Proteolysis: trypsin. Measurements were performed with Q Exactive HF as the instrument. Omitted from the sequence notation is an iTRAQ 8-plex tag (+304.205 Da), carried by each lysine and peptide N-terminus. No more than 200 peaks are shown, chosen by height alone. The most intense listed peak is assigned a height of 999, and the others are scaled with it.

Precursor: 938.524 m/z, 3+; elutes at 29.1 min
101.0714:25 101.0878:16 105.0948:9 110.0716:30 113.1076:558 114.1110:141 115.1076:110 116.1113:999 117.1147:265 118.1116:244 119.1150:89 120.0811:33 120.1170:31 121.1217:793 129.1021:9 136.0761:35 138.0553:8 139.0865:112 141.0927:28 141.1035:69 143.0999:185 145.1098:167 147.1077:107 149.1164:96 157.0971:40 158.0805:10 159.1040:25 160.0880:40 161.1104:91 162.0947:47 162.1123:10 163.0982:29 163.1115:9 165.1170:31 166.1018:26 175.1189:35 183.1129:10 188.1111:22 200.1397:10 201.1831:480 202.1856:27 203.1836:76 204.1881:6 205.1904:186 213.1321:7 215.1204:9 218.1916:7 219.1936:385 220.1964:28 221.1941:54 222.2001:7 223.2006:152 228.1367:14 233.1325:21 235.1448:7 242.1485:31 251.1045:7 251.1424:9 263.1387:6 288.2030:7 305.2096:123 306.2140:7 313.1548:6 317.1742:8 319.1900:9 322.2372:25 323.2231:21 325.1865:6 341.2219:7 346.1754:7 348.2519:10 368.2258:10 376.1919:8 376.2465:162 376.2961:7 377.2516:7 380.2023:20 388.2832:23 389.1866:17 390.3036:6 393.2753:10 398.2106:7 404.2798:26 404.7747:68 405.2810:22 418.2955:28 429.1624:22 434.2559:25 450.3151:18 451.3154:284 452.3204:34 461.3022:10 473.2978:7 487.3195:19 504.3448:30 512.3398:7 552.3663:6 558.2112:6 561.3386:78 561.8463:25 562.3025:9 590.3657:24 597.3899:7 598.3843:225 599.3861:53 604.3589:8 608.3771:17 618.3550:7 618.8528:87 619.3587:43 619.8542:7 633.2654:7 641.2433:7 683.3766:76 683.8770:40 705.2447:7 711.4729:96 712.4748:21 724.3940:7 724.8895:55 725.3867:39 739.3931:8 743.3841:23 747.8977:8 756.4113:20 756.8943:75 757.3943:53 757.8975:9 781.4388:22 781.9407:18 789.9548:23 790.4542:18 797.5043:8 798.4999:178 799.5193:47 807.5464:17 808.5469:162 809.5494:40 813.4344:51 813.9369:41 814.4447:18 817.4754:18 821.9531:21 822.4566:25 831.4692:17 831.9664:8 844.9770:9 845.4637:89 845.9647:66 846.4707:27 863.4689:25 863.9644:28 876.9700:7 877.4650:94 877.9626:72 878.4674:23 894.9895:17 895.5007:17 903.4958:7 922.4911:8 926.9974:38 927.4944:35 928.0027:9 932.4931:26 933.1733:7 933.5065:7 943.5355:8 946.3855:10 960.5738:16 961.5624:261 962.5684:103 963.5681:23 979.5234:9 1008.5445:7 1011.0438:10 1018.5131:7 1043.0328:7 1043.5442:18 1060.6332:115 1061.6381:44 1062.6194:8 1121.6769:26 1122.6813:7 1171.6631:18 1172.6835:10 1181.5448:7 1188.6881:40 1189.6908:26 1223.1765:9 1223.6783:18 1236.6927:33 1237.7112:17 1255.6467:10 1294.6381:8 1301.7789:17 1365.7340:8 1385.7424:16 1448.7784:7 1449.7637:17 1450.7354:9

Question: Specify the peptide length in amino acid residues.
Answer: The peptide has 16 residues.

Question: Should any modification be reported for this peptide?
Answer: Yep: oxidation on M8.

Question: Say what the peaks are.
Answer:
  451.3154 y1
  598.3843 y2
  711.4729 y3
  798.4999 y4
  961.5624 y5
  1060.6332 y6
  1188.6881 y7
  1301.7789 y8
  376.2465 b1
  808.5469 b2
  404.7747 b2²⁺
  1121.6769 b5
  561.3386 b5²⁺
  1236.6927 b6
  618.8528 b6²⁺
  1365.7340 b7
  683.3766 b7²⁺
  756.8943 b8²⁺
  813.4344 b9²⁺
  877.4650 b10²⁺
  926.9974 b11²⁺
  1008.5445 b12²⁺
  1171.6631 y7-NH3
  1448.7784 b8-CH4SO
  747.8977 b8-H2O²⁺
  1043.0328 b13-H2O²⁺
  1043.5442 b13-NH3²⁺
  348.2519 a1
  389.1866 int(M[Oxidation]LQ)
  429.1624 int(PTDD)
  101.0714 imm(Q)
  136.0761 imm(Y)
  305.2096 cleaved tag
  113.1076 reporter
  114.1110 reporter
  115.1076 reporter
  116.1113 reporter
  117.1147 reporter
  118.1116 reporter
  119.1150 reporter
  120.1170 reporter
  121.1217 reporter
  306.2140 cleaved tag+i
  377.2516 b1+i
  452.3204 y1+i
  599.3861 y2+i
  619.3587 b6²⁺+i
  683.8770 b7²⁺+i
  712.4748 y3+i
  757.3943 b8²⁺+i
  757.8975 b8²⁺+2i
  809.5494 b2+i
  813.9369 b9²⁺+i
  814.4447 b9²⁺+2i
  877.9626 b10²⁺+i
  878.4674 b10²⁺+2i
  927.4944 b11²⁺+i
  928.0027 b11²⁺+2i
  962.5684 y5+i
  963.5681 y5+2i
  1061.6381 y6+i
  1122.6813 b5+i
  1189.6908 y7+i

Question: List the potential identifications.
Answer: AKPTDDEM[Oxidation]LQVYSLFK, 0.99

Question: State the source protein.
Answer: Acyl-CoA-binding protein (A0A3Q1ENG8), residues 20 to 35; it is shared, with other genes numbering 1.